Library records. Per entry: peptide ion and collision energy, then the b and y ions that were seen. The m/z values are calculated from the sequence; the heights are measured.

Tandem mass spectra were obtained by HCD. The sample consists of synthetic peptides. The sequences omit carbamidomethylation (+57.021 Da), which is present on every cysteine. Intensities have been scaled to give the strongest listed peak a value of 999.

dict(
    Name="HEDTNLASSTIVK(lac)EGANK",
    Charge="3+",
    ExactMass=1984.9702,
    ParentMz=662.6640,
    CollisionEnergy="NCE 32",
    ions={597.226: (999, "b5"), 817.441: (733, "y7"), 718.373: (624, "y6"), 389.214: (544, "y4"), 710.310: (484, "b6"), 147.113: (480, "y1"), 518.257: (433, "y5"), 391.177: (360, "b7++"), 781.348: (295, "b7"), 930.525: (294, "y8"), 261.156: (221, "y2"), 332.193: (187, "y3"), 1268.612: (187, "b12"), 434.693: (182, "b8++"), 1205.637: (176, "y11"), 267.109: (138, "b2"), 355.659: (131, "b6++"), 1031.573: (126, "y9"), 299.117: (119, "b5++"), 1169.543: (119, "b11"), 409.224: (98, "y7++"), 868.380: (94, "b8"), 382.136: (81, "b3"), 799.389: (67, "b14++"), 1118.605: (55, "y10"), 1056.459: (34, "b10"), 195.111: (32, "y4++"), 863.418: (31, "b16++"), 752.404: (25, "y14++"), 134.058: (21, "b2++"), 827.900: (19, "b15++")}
)

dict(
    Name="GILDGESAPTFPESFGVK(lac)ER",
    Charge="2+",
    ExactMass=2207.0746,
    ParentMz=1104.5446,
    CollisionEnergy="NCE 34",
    ions={1465.732: (999, "y12"), 1120.563: (575, "y9"), 175.119: (248, "y1"), 1623.801: (164, "y14"), 1536.769: (161, "y13"), 284.197: (101, "b3"), 504.278: (91, "y3"), 660.367: (81, "y5"), 171.113: (71, "b2"), 1368.679: (68, "y11"), 894.468: (68, "y7"), 733.370: (66, "y12++"), 1267.632: (66, "y10"), 399.224: (44, "b4")}
)

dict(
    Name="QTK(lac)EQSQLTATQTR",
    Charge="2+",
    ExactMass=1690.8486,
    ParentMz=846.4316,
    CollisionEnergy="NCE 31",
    ions={276.167: (999, "y2"), 1005.532: (695, "y9"), 175.119: (549, "y1"), 677.358: (507, "y6"), 505.273: (444, "y4"), 1262.634: (420, "y11"), 790.442: (349, "y7"), 576.310: (340, "y5"), 1462.750: (265, "y12"), 918.500: (256, "y8"), 1133.591: (247, "y10"), 1116.553: (180, "b9"), 404.225: (175, "y3"), 230.114: (131, "b2"), 430.230: (129, "b3"), 782.402: (123, "y13++"), 559.272: (99, "b4"), 687.331: (49, "b5"), 1015.505: (34, "b8"), 1288.638: (18, "b11"), 774.363: (11, "b6")}
)

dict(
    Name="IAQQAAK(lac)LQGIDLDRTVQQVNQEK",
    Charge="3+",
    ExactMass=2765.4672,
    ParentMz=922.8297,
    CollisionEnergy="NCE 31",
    ions={871.955: (999, "y15++"), 1128.103: (878, "y19++"), 313.187: (874, "b3"), 992.527: (849, "y17++"), 1092.585: (728, "y18++"), 729.389: (726, "y12++"), 185.128: (688, "b2"), 1163.622: (582, "y20++"), 147.113: (519, "y1"), 935.984: (503, "y16++"), 1227.651: (470, "y21++"), 873.442: (457, "y7"), 276.155: (361, "y2"), 518.257: (342, "y4"), 617.325: (267, "y5"), 404.214: (258, "y3"), 615.333: (241, "y10++"), 1291.680: (198, "y22++"), 655.359: (185, "b12++"), 843.444: (178, "y14++"), 512.283: (150, "b5"), 783.436: (121, "b7"), 745.384: (112, "y6"), 1075.582: (106, "b19++"), 1024.579: (98, "b9"), 1327.199: (89, "y23++"), 1229.660: (82, "y10"), 1073.559: (39, "y9")}
)

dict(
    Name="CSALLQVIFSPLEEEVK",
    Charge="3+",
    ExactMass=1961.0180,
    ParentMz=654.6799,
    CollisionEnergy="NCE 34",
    ions={1077.546: (999, "y9"), 843.446: (911, "y7"), 930.478: (687, "y8"), 673.334: (650, "b6"), 772.402: (528, "b7"), 432.191: (460, "b4"), 422.227: (420, "y7++"), 319.107: (401, "b3"), 545.275: (344, "b5"), 147.113: (331, "y1"), 633.309: (251, "y5"), 504.266: (182, "y4"), 746.393: (179, "y6"), 246.181: (154, "y2"), 1190.630: (129, "y10"), 375.224: (126, "y3"), 645.353: (102, "y11++"), 885.486: (99, "b8"), 248.070: (65, "b2")}
)

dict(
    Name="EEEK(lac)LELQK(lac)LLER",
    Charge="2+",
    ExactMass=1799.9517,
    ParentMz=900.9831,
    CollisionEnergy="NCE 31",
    ions={1100.631: (999, "y8"), 858.504: (813, "y6"), 175.119: (701, "y1"), 1213.715: (602, "y9"), 417.246: (485, "y3"), 971.588: (389, "y7"), 730.446: (301, "y5"), 304.162: (292, "y2"), 530.330: (117, "y4"), 388.135: (94, "b3"), 588.251: (87, "b4"), 707.419: (77, "y10++"), 830.378: (60, "b6"), 486.298: (22, "y7++"), 943.462: (18, "b7")}
)

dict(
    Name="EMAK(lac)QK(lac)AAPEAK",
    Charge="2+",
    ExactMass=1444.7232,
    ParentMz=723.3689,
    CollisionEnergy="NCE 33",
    ions={444.245: (999, "y4"), 786.436: (387, "y7"), 586.320: (367, "y6"), 515.282: (338, "y5"), 218.150: (325, "y2"), 914.494: (320, "y8"), 1185.647: (188, "y10"), 1114.610: (160, "y9"), 261.090: (134, "b2"), 147.113: (97, "y1"), 557.809: (86, "y9++"), 347.193: (48, "y3"), 532.244: (37, "b4"), 1002.492: (28, "b8"), 660.302: (28, "b5"), 860.418: (27, "b6"), 332.127: (26, "b3"), 931.455: (21, "b7"), 457.751: (15, "y8++"), 593.327: (14, "y10++")}
)